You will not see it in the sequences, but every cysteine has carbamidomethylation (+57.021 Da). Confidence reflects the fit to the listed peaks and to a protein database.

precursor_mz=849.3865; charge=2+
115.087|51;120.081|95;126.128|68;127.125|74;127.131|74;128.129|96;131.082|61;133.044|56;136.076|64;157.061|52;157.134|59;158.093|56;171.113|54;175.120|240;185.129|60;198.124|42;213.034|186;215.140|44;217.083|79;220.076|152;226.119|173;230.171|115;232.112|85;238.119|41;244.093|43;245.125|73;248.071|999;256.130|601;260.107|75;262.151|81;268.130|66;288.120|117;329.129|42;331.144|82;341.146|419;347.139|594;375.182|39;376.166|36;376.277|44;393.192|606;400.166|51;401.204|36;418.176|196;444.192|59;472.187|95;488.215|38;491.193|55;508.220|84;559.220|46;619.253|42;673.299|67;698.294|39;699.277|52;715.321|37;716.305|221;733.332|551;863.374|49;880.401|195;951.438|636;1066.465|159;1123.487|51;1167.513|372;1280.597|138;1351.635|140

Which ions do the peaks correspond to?
175.120 y1 +R
262.151 y2 +S
393.192 y3 +M
508.220 y4 +N[Deamidated]
733.332 y6 +PQ
880.401 y7 +F
951.438 y8 +A
1066.465 y9 +D
1167.513 y10 +T
1280.597 y11 +I
1351.635 y12 +A
248.071 b2 +SC
347.139 b3 +V
418.176 b4 +A
158.093 y1-NH3
245.125 y2-NH3
375.182 y3-H2O
376.166 y3-NH3
491.193 y4-NH3
619.253 y5-NH3
715.321 y6-H2O
716.305 y6-NH3
863.374 y7-NH3
329.129 b3-H2O
400.166 b4-H2O
220.076 a2
157.134 AI-CO internal
171.113 VA internal
185.129 AI internal
198.124 PQ-CO internal
215.140 IT internal
217.083 TD internal
226.119 PQ internal
232.112 CV-CO internal
244.093 QN[Deamidated] internal
260.107 CV internal
288.120 TDA internal
331.144 CVA internal
341.146 PQN[Deamidated] internal
401.204 AITD internal
472.187 PQN[Deamidated]M internal
488.215 FPQN[Deamidated] internal
559.220 PQN[Deamidated]MS internal
120.081 F immonium
133.044 C(cam) immonium

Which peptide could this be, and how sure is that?
SCVAITDAFPQN[Deamidated]MSR - 0.99